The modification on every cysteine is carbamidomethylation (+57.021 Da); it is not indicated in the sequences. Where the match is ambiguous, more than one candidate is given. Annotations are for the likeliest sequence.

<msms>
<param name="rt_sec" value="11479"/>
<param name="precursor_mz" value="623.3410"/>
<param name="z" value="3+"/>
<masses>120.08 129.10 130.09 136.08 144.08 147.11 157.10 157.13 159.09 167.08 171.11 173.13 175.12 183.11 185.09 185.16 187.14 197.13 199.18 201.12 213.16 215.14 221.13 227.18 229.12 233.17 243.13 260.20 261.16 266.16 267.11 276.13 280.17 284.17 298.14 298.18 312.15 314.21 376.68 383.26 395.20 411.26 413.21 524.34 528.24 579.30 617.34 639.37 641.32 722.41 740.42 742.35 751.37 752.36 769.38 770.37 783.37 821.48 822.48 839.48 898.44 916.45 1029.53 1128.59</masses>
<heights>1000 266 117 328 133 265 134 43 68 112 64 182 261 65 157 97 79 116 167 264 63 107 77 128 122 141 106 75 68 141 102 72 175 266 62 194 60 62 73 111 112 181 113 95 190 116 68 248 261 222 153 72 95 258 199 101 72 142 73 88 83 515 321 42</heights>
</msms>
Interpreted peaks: 120.08 is imm. F, 129.10 is y1-H2O, 130.09 is y1-NH3, 147.11 is y1, 157.10 is a2, 167.08 is b2-H2O, 173.13 is int(SL-CO), 183.11 is int(SL-H2O), 185.09 is b2, 185.16 is int(VL-CO), 199.18 is int(LI-CO), 201.12 is int(SL), 213.16 is int(VL), 227.18 is int(LI), 229.12 is int(LD), 233.17 is int(LF-CO), 261.16 is int(LF), 266.16 is y2-H2O, 267.11 is int(EH), 276.13 is int(FQ), 280.17 is b3-H2O, 284.17 is y2, 298.18 is b3, 314.21 is int(SLI), 376.68 is y6-NH3(2+), 383.26 is a4, 395.20 is y3-H2O, 411.26 is b4, 413.21 is y3, 524.34 is b5, 528.24 is y4, 617.34 is precursor-H2O(3+), 639.37 is b6, 641.32 is y5, 722.41 is b7-H2O, 740.42 is b7, 751.37 is y6-H2O, 752.36 is y6-NH3, 769.38 is y6, 821.48 is b8-H2O, 839.48 is b8, 898.44 is y7-H2O, 916.45 is y7, 1029.53 is y8, 1128.59 is y9
Putative peptide: PSLILDTVLFQIDEHK [0.99]
Chemical formula: C86H138N20O26 | Calculated monoisotopic mass: 1867.0091 Da | Cleavages seen: 14 of 15 | Protein match: Dystonin (DST, Q03001) | Protein positions: 6624-6639 | Neutral mass: 1867.001 Da

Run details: The analysed material came from Homo sapiens. Experimental condition: run type: fraction series; strain: HEK293; material: cells; dose: 250 µg peptide; fraction: 03. Proteins were cut into peptides with trypsin. The peptide ions were fragmented by HCD.